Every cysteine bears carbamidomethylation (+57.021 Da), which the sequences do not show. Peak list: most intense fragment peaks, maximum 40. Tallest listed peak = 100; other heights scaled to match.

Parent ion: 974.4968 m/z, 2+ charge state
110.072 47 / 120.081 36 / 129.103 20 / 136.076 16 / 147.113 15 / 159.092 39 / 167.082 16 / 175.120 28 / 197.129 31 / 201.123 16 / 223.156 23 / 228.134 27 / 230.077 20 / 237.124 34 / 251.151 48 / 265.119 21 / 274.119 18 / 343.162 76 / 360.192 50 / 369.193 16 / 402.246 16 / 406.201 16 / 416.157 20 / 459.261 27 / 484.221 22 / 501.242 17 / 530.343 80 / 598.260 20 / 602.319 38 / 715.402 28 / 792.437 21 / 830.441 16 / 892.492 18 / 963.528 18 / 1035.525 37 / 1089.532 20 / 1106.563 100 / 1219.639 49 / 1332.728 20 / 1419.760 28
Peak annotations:
120.081	immonium F
159.092	immonium W
175.120	y1+
201.123	int SL
228.134	b2+
230.077	int ND
274.119	int WS
343.162	b3+
402.246	y3+
416.157	int NDW
530.343	y4+
598.260	b5-H2O+
792.437	y6+
1035.525	y8+
1089.532	y9-NH3+
1106.563	y9+
1219.639	y10+
1332.728	y11+
1419.760	y12+
Match: INDWSLIANEFDKLNR (confidence 0.99)
Molecular formula: C87H134N24O27; Calculated mass: 1946.9850 Da; Error: -3.1 ppm; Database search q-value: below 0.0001; Observed mass: 1946.979 Da; Order not fixed by the main ion series: I1-N2, N9-E10, F11-D12, L14-N15

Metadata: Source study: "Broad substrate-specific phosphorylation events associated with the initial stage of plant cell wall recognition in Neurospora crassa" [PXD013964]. Sample: Neurospora crassa. Recorded for this sample: strain: FGSC 2489; genotype: wild type; medium: Vogel's salts, pre-grown on 2% sucrose; treatment: D-galacturonic acid + L-rhamnose; dose: 1 mM each; time: 2 minute. Digestion: trypsin. The instrument in this experiment was Q Exactive.